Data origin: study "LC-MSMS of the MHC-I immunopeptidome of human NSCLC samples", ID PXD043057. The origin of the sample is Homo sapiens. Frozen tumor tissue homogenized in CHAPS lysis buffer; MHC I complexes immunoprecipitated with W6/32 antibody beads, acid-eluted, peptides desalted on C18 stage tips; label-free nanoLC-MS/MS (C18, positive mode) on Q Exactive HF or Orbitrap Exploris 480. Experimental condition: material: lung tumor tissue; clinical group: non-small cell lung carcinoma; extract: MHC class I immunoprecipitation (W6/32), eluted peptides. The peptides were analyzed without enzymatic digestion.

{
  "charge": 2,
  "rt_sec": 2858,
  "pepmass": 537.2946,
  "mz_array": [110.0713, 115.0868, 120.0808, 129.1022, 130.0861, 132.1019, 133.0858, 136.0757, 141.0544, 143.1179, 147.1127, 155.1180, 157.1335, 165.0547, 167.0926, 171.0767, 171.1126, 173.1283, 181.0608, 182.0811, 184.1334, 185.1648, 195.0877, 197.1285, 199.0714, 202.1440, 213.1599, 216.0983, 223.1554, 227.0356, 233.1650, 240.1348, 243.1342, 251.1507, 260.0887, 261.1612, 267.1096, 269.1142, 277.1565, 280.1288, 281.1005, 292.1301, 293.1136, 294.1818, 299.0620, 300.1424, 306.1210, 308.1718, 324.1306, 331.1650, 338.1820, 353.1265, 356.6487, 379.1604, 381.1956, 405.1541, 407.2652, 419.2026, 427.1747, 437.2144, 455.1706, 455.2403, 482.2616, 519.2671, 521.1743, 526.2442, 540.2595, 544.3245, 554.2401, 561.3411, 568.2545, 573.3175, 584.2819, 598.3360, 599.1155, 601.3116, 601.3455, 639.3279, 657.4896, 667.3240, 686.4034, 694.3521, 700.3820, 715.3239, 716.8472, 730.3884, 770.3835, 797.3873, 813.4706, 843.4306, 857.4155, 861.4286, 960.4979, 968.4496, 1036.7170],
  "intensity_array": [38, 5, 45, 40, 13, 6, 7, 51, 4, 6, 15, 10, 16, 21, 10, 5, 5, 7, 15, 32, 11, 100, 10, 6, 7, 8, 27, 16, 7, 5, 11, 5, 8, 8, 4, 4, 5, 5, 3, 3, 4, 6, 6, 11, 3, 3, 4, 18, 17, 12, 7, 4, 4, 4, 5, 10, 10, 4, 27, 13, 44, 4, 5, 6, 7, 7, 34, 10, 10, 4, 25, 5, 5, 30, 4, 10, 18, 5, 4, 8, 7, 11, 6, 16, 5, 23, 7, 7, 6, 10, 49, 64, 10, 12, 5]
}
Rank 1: LVMEGHLFK
Est. probability: 99%
Mods: none
Calculated monoisotopic mass: 1072.5739 Da
Precursor error: +0.7 ppm
Intensity explained: 43%
Protein: Arf-GAP with coiled-coil, ANK repeat and PH domain-containing protein 1 (ACAP1, Q15027)
Measured neutral mass: 1072.575 Da
Marked peaks: immonium H at 110.0713, immonium F at 120.0808, y1-18 at 129.1022, y1-17 at 130.0861, y1 at 147.1127, a2 at 185.1648, b2 at 213.1599, y2-17 at 277.1565, y2 at 294.1818, internal EGH-18 at 306.1210, internal GHL at 308.1718, internal EGH at 324.1306, y3 at 407.2652, internal EGHL at 437.2144, internal MEGH at 455.1706, internal GHLF at 455.2403, y4 at 544.3245, y5 at 601.3455, a6 at 639.3279, b6 at 667.3240, y6 at 730.3884, y7 at 861.4286, y8 at 960.4979